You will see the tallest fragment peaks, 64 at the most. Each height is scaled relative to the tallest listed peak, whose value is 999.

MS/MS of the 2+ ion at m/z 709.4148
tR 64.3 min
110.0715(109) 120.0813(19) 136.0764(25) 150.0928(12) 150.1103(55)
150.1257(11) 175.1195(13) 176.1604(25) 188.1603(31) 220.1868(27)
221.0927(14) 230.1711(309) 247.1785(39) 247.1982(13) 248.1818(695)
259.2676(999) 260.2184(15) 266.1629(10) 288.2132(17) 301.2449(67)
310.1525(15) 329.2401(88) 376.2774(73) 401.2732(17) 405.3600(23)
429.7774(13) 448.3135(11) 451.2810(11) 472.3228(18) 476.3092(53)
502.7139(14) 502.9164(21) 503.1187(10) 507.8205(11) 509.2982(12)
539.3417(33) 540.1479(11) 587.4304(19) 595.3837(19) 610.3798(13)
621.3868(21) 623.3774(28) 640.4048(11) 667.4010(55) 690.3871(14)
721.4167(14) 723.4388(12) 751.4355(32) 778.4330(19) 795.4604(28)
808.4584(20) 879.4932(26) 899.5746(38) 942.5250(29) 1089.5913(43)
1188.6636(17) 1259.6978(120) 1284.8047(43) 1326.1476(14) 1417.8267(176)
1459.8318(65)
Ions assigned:
376.2774 → y1 +K(tmt)
539.3417 → y2 +Y
610.3798 → y3 +A
667.4010 → y4 +G
795.4604 → y5 +Q
942.5250 → y6 +F
1089.5913 → y7 +F
329.2401 → b1 +(tmt)-V
476.3092 → b2 +F
623.3774 → b3 +F
751.4355 → b4 +Q
808.4584 → b5 +G
879.4932 → b6 +A
778.4330 → y5-NH3
301.2449 → a1
448.3135 → a2
595.3837 → a3
723.4388 → a4
1417.8267 → precursor
120.0813 → F immonium
136.0764 → Y immonium
230.1711 → cleaved tag
Likeliest peptide: (tmt)-VFFQGAYK(tmt) 99%
Modified residues: a TMT 6/10/11-plex tag on the N-terminus and a TMT 6/10/11-plex tag on K8; Precursor mass error: -1.5 ppm; Explained intensity: 31%; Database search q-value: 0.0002; Protein match: Menaquinol:cytochrome c reductase cytochrome b subunit (qcrB, P46912); Residues: 112-119; Observed mass: 1416.815 Da; Order taken from the database: none

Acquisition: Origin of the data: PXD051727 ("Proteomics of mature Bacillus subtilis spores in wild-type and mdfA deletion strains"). In terms of species, the sample is from Bacillus subtilis PY79. Sample conditions: strain: PY79; material: mature spores; extract: high pH reversed-phase peptide fraction; fraction: 8. Protein cleavage by trypsin. Analysis was carried out on Orbitrap Fusion.